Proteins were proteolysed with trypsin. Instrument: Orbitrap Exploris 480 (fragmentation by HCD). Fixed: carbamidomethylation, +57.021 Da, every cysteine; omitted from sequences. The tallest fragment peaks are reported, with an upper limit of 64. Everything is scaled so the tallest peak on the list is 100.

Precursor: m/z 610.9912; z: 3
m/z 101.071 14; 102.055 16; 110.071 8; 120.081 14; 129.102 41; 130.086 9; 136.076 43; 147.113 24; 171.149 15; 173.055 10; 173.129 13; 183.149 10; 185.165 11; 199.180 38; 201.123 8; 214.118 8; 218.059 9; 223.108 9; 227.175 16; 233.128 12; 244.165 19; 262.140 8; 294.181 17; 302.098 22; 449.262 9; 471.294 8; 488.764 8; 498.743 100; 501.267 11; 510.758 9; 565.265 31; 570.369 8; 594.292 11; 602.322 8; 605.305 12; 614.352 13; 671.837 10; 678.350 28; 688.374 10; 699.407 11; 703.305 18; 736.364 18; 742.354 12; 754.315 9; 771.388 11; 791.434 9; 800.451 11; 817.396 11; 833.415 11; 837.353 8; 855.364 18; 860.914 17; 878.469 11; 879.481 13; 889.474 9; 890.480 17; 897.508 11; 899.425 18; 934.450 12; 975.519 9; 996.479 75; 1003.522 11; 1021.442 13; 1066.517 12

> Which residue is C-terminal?
The residue is lysine (K).

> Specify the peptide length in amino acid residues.
The peptide is 16 residues long.

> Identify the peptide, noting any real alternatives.
DGEVIKEYPTEVINPK (confidence 90%)

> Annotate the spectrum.
102.06 is immonium E, 129.10 is y1-H2O, 130.09 is y1-NH3, 136.08 is immonium Y, 147.11 is y1, 173.06 is b2, 244.17 is y2, 302.10 is b3, 471.29 is y4, 605.31 is parent-NH3+++, 671.84 is b12-H2O++, 699.41 is y6, 771.39 is b7, 800.45 is y7, 897.51 is y8, 934.45 is b8
Another precursor seems to contribute: VVEHECTPSILGM(ox)VDK, charge 3, m/z 610.63; its peaks: 262.14 is y2, 565.27 is y5, 594.29 is b5, 678.35 is y6, 754.32 is b6, 791.43 is y7, 855.36 is b7, 878.47 is y8, 975.52 is y9